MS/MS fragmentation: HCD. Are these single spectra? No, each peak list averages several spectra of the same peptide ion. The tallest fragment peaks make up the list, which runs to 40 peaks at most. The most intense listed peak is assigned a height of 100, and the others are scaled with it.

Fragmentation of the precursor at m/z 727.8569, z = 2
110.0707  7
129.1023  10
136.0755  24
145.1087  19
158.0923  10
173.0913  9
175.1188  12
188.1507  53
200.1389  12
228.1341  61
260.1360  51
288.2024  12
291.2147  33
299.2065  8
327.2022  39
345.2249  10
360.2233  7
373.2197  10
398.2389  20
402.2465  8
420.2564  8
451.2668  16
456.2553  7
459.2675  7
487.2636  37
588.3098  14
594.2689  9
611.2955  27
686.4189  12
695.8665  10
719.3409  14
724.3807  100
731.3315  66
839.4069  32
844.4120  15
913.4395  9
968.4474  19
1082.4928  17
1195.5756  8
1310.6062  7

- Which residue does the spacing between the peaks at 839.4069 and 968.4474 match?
  They sit 129.0405 apart, and that matches glutamate (E) (residue mass 129.0426).

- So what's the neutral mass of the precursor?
  (m/z − 1.00728) × 2 = 1453.699 Da.

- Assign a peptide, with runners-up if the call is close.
  (itraq4)-DINEDLC(cam)YLR, probability 99%

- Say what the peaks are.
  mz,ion
724.3807,y5
731.3315,b5
228.1341,int IN
260.1360,b1
487.2636,b3
839.4069,y6
611.2955,y4
136.0755,imm. Y
968.4474,y7
145.1087,whole tag
1082.4928,y8
451.2668,y3
844.4120,b6
719.3409,parent-NH3++
288.2024,y2
175.1188,y1
200.1389,int IN-CO
373.2197,b2
158.0923,y1-NH3
345.2249,a2
594.2689,y4-NH3
1195.5756,y9
459.2675,a3

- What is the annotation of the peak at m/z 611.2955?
  The annotation at m/z 611.2955 is y4, which stands for the last 4 residues (CYLR), charge 1+.

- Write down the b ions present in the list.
  b1, b2, b3, b5 and b6.

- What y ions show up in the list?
  y1, y2, y3, y4, y5, y6, y7, y8 and y9.